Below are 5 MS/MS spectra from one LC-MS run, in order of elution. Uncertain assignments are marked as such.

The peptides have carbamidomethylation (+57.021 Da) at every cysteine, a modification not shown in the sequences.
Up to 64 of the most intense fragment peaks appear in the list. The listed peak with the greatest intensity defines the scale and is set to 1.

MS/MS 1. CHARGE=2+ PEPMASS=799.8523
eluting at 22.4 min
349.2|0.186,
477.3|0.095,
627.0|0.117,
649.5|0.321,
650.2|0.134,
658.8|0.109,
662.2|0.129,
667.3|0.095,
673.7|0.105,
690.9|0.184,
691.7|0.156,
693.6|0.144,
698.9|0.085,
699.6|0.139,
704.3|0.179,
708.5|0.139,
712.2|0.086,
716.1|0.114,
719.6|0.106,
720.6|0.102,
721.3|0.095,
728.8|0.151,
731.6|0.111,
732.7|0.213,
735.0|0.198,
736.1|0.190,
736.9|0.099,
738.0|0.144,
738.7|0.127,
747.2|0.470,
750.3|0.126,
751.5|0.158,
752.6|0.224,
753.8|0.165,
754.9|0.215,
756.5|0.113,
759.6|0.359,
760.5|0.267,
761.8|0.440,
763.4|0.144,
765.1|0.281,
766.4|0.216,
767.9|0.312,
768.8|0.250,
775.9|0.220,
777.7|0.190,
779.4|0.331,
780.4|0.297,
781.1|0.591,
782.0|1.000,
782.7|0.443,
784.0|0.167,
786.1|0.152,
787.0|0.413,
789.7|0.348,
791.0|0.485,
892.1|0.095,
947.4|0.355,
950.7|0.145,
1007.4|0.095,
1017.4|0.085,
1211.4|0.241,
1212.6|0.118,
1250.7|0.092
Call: no confident match
Neutral mass: 1597.690 Da

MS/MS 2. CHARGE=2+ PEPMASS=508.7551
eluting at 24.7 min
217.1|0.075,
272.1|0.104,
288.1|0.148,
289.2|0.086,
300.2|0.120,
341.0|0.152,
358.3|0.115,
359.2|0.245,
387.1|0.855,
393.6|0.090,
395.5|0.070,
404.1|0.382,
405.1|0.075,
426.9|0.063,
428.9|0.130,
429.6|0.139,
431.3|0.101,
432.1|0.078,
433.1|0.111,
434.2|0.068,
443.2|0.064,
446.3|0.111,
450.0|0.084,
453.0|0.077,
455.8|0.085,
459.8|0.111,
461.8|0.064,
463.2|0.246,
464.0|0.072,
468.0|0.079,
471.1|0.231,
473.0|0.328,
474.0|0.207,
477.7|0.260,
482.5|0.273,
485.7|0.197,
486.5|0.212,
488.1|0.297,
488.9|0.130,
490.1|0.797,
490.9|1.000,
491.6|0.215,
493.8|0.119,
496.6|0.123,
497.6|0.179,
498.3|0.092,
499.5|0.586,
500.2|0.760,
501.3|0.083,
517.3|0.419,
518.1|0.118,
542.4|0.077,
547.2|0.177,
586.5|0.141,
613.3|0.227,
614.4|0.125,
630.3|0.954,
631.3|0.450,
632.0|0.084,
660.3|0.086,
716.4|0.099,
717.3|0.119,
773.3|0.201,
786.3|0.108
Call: DDGVLIN(deam)NR 0.75 or DDGVLINN(deam)R 0.20
The fragments leave the site open.
Neutral mass: 1015.496 Da
Interpreted peaks (top candidate):
217.1|0.075 [?],
272.1|0.104 [y2-NH3],
288.1|0.148 [b3],
289.2|0.086 [?],
300.2|0.120 [?],
341.0|0.152 [?],
358.3|0.115 [?],
359.2|0.245 [?],
387.1|0.855 [b4],
393.6|0.090 [?],
395.5|0.070 [?],
404.1|0.382 [y3],
405.1|0.075 [y3 isotope],
426.9|0.063 [?],
428.9|0.130 [?],
429.6|0.139 [?],
431.3|0.101 [?],
432.1|0.078 [?],
433.1|0.111 [?],
434.2|0.068 [?],
443.2|0.064 [?],
446.3|0.111 [?],
450.0|0.084 [?],
453.0|0.077 [?],
455.8|0.085 [?],
459.8|0.111 [?],
461.8|0.064 [?],
463.2|0.246 [?],
464.0|0.072 [?],
468.0|0.079 [?],
471.1|0.231 [?],
473.0|0.328 [?],
474.0|0.207 [?],
477.7|0.260 [?],
482.5|0.273 [?],
485.7|0.197 [?],
486.5|0.212 [?],
488.1|0.297 [?],
488.9|0.130 [?],
490.1|0.797 [?],
490.9|1.000 [?],
491.6|0.215 [?],
493.8|0.119 [?],
496.6|0.123 [?],
497.6|0.179 [?],
498.3|0.092 [?],
499.5|0.586 [precursor-H2O^2+],
500.2|0.760 [?],
501.3|0.083 [?],
517.3|0.419 [y4],
518.1|0.118 [y4 isotope],
542.4|0.077 [?],
547.2|0.177 [?],
586.5|0.141 [?],
613.3|0.227 [b6],
614.4|0.125 [?],
630.3|0.954 [y5],
631.3|0.450 [y5 isotope],
632.0|0.084 [?],
660.3|0.086 [?],
716.4|0.099 [?],
717.3|0.119 [?],
773.3|0.201 [?],
786.3|0.108 [y7]

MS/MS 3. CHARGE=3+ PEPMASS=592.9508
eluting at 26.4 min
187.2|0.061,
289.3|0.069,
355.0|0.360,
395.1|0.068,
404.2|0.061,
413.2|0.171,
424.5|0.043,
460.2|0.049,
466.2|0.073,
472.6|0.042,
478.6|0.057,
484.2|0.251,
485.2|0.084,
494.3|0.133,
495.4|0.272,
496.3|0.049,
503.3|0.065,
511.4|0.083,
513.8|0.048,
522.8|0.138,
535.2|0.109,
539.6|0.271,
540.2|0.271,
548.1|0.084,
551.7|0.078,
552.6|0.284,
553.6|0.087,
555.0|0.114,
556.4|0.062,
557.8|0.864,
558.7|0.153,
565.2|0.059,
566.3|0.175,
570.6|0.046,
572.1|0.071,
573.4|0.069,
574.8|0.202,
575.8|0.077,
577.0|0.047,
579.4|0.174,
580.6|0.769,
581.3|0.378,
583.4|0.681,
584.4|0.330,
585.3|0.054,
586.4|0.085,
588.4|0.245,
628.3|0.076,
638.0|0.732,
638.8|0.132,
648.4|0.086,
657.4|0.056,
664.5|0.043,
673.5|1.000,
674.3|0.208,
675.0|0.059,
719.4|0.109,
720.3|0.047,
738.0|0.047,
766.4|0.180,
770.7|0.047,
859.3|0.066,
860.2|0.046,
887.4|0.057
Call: EDGEAVADAAKDTVDAAK via the M+1 peak 0.99
Chemical formula: C72H118N20O32
Neutral mass: 1775.831 Da (M+1 peak)
Interpreted peaks:
187.2|0.061 [?],
289.3|0.069 [y3],
355.0|0.360 [?],
395.1|0.068 [?],
404.2|0.061 [y4],
413.2|0.171 [b4-H2O],
424.5|0.043 [?],
460.2|0.049 [?],
466.2|0.073 [?],
472.6|0.042 [?],
478.6|0.057 [?],
484.2|0.251 [b5-H2O],
485.2|0.084 [b5-H2O isotope],
494.3|0.133 [?],
495.4|0.272 [y10^2+],
496.3|0.049 [?],
503.3|0.065 [y5],
511.4|0.083 [y16^3+],
513.8|0.048 [?],
522.8|0.138 [?],
535.2|0.109 [?],
539.6|0.271 [?],
540.2|0.271 [?],
548.1|0.084 [?],
551.7|0.078 [?],
552.6|0.284 [y11^2+],
553.6|0.087 [?],
555.0|0.114 [?],
556.4|0.062 [?],
557.8|0.864 [?],
558.7|0.153 [?],
565.2|0.059 [?],
566.3|0.175 [?],
570.6|0.046 [?],
572.1|0.071 [?],
573.4|0.069 [?],
574.8|0.202 [?],
575.8|0.077 [?],
577.0|0.047 [?],
579.4|0.174 [y12-H2O^2+],
580.6|0.769 [?],
581.3|0.378 [?],
583.4|0.681 [b6-H2O],
584.4|0.330 [b6-H2O isotope],
585.3|0.054 [?],
586.4|0.085 [y6-H2O],
588.4|0.245 [y12^2+],
628.3|0.076 [?],
638.0|0.732 [y13^2+],
638.8|0.132 [?],
648.4|0.086 [?],
657.4|0.056 [?],
664.5|0.043 [?],
673.5|1.000 [y14^2+],
674.3|0.208 [?],
675.0|0.059 [?],
719.4|0.109 [y7],
720.3|0.047 [y7 isotope],
738.0|0.047 [y15^2+],
766.4|0.180 [y16^2+],
770.7|0.047 [?],
859.3|0.066 [?],
860.2|0.046 [?],
887.4|0.057 [?]

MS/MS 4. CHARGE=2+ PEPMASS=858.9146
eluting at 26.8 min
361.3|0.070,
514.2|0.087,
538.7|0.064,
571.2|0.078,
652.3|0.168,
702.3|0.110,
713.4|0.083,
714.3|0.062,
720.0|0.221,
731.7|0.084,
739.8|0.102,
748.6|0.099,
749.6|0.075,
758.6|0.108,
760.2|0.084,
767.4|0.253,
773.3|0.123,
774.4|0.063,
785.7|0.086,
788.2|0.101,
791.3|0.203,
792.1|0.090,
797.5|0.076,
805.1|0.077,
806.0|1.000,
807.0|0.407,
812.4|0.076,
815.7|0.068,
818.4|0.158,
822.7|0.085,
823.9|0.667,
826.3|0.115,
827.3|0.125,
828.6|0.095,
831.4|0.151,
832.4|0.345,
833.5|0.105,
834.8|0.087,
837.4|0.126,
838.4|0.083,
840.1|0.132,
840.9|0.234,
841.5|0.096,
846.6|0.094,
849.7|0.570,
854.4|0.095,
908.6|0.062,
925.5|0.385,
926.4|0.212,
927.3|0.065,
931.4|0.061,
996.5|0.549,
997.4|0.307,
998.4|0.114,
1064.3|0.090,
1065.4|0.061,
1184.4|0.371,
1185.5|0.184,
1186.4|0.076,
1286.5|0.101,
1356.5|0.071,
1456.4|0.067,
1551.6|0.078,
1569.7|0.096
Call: ISETTGMAASDYQTLK via the M+1 peak 0.99
Chemical formula: C72H118N18O28S
Neutral mass: 1715.815 Da (M+1 peak)
Interpreted peaks:
361.3|0.070 [y3],
514.2|0.087 [b5-H2O],
538.7|0.064 [?],
571.2|0.078 [b6-H2O],
652.3|0.168 [y5],
702.3|0.110 [b7-H2O],
713.4|0.083 [?],
714.3|0.062 [?],
720.0|0.221 [?],
731.7|0.084 [?],
739.8|0.102 [?],
748.6|0.099 [?],
749.6|0.075 [?],
758.6|0.108 [y14^2+],
760.2|0.084 [?],
767.4|0.253 [y6],
773.3|0.123 [b8-H2O],
774.4|0.063 [b8-H2O isotope],
785.7|0.086 [?],
788.2|0.101 [?],
791.3|0.203 [b8],
792.1|0.090 [?],
797.5|0.076 [?],
805.1|0.077 [?],
806.0|1.000 [?],
807.0|0.407 [?],
812.4|0.076 [?],
815.7|0.068 [?],
818.4|0.158 [?],
822.7|0.085 [?],
823.9|0.667 [?],
826.3|0.115 [?],
827.3|0.125 [?],
828.6|0.095 [?],
831.4|0.151 [?],
832.4|0.345 [?],
833.5|0.105 [?],
834.8|0.087 [?],
837.4|0.126 [y7-NH3],
838.4|0.083 [y7-NH3 isotope],
840.1|0.132 [?],
840.9|0.234 [?],
841.5|0.096 [?],
846.6|0.094 [?],
849.7|0.570 [precursor-H2O^2+],
854.4|0.095 [y7],
908.6|0.062 [?],
925.5|0.385 [y8],
926.4|0.212 [y8 isotope],
927.3|0.065 [?],
931.4|0.061 [b10-H2O],
996.5|0.549 [y9],
997.4|0.307 [y9 isotope],
998.4|0.114 [?],
1064.3|0.090 [?],
1065.4|0.061 [?],
1184.4|0.371 [y11],
1185.5|0.184 [y11 isotope],
1186.4|0.076 [?],
1286.5|0.101 [?],
1356.5|0.071 [?],
1456.4|0.067 [?],
1551.6|0.078 [b15-H2O],
1569.7|0.096 [b15]

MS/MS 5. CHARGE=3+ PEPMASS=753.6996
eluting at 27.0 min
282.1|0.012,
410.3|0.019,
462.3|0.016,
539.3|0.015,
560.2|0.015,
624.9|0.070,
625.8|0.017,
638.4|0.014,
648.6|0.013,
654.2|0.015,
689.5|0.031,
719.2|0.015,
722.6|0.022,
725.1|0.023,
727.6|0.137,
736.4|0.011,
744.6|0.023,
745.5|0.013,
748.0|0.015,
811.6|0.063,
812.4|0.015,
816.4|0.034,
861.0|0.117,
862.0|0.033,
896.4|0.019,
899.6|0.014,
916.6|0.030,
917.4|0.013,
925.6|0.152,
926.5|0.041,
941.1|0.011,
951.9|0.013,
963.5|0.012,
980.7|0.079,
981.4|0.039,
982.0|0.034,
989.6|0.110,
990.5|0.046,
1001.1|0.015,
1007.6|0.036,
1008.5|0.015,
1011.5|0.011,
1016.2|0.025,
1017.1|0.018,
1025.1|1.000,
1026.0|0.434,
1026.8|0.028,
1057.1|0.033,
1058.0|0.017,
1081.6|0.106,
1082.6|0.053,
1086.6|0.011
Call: PIAQEVDEEERFPQETVDK 0.99
Chemical formula: C97H151N25O37
Protein's organism: Eubacterium limosum
Neutral mass: 2258.077 Da
Interpreted peaks:
282.1|0.012 [?],
410.3|0.019 [?],
462.3|0.016 [?],
539.3|0.015 [?],
560.2|0.015 [?],
624.9|0.070 [y10^2+],
625.8|0.017 [?],
638.4|0.014 [?],
648.6|0.013 [?],
654.2|0.015 [?],
689.5|0.031 [y11^2+],
719.2|0.015 [?],
722.6|0.022 [b12^2+],
725.1|0.023 [?],
727.6|0.137 [?],
736.4|0.011 [?],
744.6|0.023 [?],
745.5|0.013 [?],
748.0|0.015 [?],
811.6|0.063 [y13^2+],
812.4|0.015 [?],
816.4|0.034 [y7],
861.0|0.117 [y14^2+],
862.0|0.033 [?],
896.4|0.019 [?],
899.6|0.014 [?],
916.6|0.030 [y15-H2O^2+],
917.4|0.013 [?],
925.6|0.152 [y15^2+],
926.5|0.041 [?],
941.1|0.011 [?],
951.9|0.013 [?],
963.5|0.012 [?],
980.7|0.079 [?],
981.4|0.039 [?],
982.0|0.034 [?],
989.6|0.110 [y16^2+],
990.5|0.046 [?],
1001.1|0.015 [?],
1007.6|0.036 [?],
1008.5|0.015 [?],
1011.5|0.011 [?],
1016.2|0.025 [y17-H2O^2+],
1017.1|0.018 [?],
1025.1|1.000 [y17^2+],
1026.0|0.434 [?],
1026.8|0.028 [?],
1057.1|0.033 [b18^2+],
1058.0|0.017 [?],
1081.6|0.106 [y18^2+],
1082.6|0.053 [?],
1086.6|0.011 [?]

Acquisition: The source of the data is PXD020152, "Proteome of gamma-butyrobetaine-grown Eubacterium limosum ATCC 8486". This sample is of Eubacterium limosum origin. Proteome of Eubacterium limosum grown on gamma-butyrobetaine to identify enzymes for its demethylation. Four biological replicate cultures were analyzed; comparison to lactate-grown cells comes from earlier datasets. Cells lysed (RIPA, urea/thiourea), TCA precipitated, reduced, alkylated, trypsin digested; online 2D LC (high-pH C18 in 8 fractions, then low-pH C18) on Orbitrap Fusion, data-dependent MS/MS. Sample details: strain: ATCC 8486; genome: CP019962.1; material: cells; treatment: gamma-butyrobetaine as growth substrate; dose: 50 mM; medium: defined anaerobic low salt medium. The peptides come from proteins digested with trypsin. Acquisition instrument: Orbitrap Fusion. Expect fragment mass errors of up to 0.5 m/z.